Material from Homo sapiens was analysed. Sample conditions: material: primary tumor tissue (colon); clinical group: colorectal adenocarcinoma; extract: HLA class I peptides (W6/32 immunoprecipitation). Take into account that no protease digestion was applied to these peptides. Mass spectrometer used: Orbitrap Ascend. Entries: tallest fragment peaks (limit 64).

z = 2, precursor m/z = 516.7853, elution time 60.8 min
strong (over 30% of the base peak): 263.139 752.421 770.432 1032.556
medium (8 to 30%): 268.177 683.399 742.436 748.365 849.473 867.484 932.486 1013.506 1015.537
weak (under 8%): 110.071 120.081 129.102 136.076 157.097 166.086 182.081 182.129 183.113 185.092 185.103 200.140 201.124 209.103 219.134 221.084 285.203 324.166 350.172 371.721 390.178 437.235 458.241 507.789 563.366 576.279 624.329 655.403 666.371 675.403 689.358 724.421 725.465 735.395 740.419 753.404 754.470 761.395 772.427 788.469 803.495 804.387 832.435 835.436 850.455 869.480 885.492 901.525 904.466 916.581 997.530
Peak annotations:
120.081  immonium F
157.097  int. SP-CO
166.086  y1
185.092  int. SP
263.139  y2
268.177  b2-NH3
285.203  b2
350.172  y3
655.403  a6
666.371  b6-NH3
683.399  b6
742.436  a7
748.365  y7
752.421  b7-H2O
753.404  b7-NH3
770.432  b7
849.473  b8-H2O
850.455  b8-NH3
867.484  b8
904.466  y8
1032.556  prec
Leading candidate: KRPPGFSPF 0.99
Modified residues: none; Molecular formula: C50H73N13O11; Calculated monoisotopic mass: 1031.5553 Da; Mass error: +0.8 ppm; Share of listed intensity explained: 72%; Backbone bonds with an ion: 5 of 8; Protein: Kininogen-1 (KNG1, P01042); Protein positions: 380-388